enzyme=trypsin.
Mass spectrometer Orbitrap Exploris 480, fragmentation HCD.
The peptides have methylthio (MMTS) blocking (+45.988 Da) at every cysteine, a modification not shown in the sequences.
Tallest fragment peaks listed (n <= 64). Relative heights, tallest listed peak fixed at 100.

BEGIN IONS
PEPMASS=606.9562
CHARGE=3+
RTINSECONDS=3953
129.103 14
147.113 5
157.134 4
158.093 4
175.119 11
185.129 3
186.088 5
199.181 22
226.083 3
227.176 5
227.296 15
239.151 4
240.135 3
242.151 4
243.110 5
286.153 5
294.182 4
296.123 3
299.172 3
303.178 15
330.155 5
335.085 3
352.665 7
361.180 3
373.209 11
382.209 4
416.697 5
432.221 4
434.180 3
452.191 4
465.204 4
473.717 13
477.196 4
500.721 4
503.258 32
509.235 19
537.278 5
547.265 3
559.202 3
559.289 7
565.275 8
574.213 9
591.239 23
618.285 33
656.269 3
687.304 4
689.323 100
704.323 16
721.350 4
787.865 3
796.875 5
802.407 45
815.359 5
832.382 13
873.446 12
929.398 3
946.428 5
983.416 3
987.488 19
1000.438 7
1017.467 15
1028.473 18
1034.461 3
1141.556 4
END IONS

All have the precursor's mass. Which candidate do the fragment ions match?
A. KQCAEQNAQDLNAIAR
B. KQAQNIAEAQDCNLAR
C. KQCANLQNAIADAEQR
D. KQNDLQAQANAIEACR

C

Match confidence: confident, 99%
Identified fragments: 689.323: y6+, 802.407: y7+, 618.285: y5+, 503.258: y4+, 591.239: b5+, 987.488: y9+, 509.235: b9++, 704.323: b6+, 1017.467: b9+, 303.178: y2+, 832.382: b7+, 473.717: b8++, 873.446: y8+, 175.119: y1+, 574.213: b5-NH3+, 352.665: b6++, 1000.438: b9-NH3+, 946.428: b8+, 286.153: y2-NH3+, 243.110: int. QN, 815.359: b7-NH3+, 186.088: int. AN, 416.697: b7++, 477.196: b4+, 465.204: b8-NH3++, 158.093: y1-NH3+, 500.721: b9-NH3++, 687.304: b6-NH3+, 242.151: int. LQ, 239.151: b2-H2O+, 157.134: int. AI-CO, 432.221: y3+, 335.085: int. CAN, 299.172: int. ANL, 240.135: b2-NH3+, 929.398: b8-NH3+, 296.123: b5++, 185.129: int. AI